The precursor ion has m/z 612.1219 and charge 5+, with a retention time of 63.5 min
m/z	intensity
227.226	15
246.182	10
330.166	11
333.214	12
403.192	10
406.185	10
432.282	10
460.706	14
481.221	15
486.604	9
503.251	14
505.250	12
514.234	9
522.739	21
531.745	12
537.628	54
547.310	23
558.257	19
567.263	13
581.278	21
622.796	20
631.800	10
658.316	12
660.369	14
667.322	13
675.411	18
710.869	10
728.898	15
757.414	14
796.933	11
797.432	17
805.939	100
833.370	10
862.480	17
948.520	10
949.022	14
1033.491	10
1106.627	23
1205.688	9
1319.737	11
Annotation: 246.182 = y2; 333.214 = y3; 432.282 = y4; 547.310 = y5; 675.411 = y6; 1106.627 = y10; 1205.688 = y11; 1319.737 = y12; 660.369 = y12++; 728.898 = y13++; 757.414 = y14++; 805.939 = y15++; 537.628 = y15+++; 862.480 = y16++; 948.520 = y18++; 330.166 = b3; 460.706 = b8++; 1033.491 = b9; 581.278 = b10++; 631.800 = b11++; 667.322 = b12++; 796.933 = y15-H2O++; 797.432 = y15-NH3++; 622.796 = b11-H2O++; 658.316 = b12-H2O++; 406.185 = internal PGHN; 505.250 = internal PGHNV; 949.022 = y18++ iso1
Shortlist:
  SIEMHHQGLQTALPGHNVGFNIKN[+0.9840]VSVK 98%
Monoisotopic mass: 3055.5662 Da
Share of listed intensity explained: 77%
Bonds covered: 17 of 27
Taxon: Danio rerio
Measured neutral mass: 3055.573 Da

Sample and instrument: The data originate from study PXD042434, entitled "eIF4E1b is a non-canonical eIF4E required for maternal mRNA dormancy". The sample is from Danio rerio. The protease used was trypsin. The fragments were produced by HCD.